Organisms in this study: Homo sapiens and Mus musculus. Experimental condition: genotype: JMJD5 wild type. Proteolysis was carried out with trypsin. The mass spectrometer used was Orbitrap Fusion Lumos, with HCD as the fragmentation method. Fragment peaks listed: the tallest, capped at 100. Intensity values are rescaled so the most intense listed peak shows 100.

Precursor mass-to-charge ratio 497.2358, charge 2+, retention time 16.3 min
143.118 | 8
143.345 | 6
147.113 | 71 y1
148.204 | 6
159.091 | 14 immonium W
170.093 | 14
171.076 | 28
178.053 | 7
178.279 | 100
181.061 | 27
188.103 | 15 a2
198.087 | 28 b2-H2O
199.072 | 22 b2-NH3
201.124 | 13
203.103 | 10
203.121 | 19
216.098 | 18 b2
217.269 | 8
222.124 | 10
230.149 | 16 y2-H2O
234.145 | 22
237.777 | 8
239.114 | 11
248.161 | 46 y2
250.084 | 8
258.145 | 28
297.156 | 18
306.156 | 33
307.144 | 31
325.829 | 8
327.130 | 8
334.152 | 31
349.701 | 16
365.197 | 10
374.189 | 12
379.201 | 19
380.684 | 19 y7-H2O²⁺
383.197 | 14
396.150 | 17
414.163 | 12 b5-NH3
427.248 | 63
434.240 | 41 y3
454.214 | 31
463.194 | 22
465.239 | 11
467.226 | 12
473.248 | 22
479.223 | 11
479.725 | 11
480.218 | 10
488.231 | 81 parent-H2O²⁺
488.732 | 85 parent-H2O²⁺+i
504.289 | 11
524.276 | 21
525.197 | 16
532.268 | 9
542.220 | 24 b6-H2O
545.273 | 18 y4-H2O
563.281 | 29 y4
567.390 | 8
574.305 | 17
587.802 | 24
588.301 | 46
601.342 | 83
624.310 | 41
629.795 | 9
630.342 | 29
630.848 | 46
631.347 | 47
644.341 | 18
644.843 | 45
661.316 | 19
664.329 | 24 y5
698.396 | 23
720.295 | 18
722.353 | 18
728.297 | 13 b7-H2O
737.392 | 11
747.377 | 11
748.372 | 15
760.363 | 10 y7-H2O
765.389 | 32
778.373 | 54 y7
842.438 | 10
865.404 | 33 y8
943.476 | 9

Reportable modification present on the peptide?
No reportable modification.

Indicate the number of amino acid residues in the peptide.
Residue count: 9.

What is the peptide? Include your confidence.
QSGGTEWTK
P(correct): 99%
Other possibilities: n/a

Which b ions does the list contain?
b2.